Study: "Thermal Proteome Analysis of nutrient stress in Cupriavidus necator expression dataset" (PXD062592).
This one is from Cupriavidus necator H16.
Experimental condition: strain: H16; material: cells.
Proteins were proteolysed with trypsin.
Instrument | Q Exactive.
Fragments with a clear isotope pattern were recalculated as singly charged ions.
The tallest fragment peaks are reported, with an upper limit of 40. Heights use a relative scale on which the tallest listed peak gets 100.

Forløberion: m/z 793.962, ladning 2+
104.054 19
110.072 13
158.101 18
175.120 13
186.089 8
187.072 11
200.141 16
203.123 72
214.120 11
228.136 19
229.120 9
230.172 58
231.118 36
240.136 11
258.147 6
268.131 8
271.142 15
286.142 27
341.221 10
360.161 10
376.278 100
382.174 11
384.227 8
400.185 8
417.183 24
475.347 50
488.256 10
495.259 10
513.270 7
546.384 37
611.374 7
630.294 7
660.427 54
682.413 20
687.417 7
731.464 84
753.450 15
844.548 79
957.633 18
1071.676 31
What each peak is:
y1 +K(tmt)	376.278
y2 +V	475.347
y3 +A	546.384
y4 +N	660.427
y5 +A	731.464
y6 +L	844.548
y7 +I	957.633
y8 +N	1071.676
b2 +MV	231.118
b3 +E	360.161
b4 +G	417.183
b6 +VN	630.294
a2	203.123
internal-AN	186.089
internal-EG	187.072
internal-NI-28	200.141
internal-VN	214.120
internal-NI	228.136
internal-VE	229.120
internal-VEG-18	268.131
internal-GVN	271.142
internal-VEG	286.142
internal-NIL	341.221
internal-GVNI	384.227
internal-EGVN	400.185
Imm-M	104.054
intact tag	230.172
Interpretation: MVEGVNILANAVK(tmt) (0.99)
Calculated mass: 1585.9065 Da | Share of listed intensity explained: 85% | Bond coverage: 11 of 12 | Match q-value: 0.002 | Taxon: Cupriavidus necator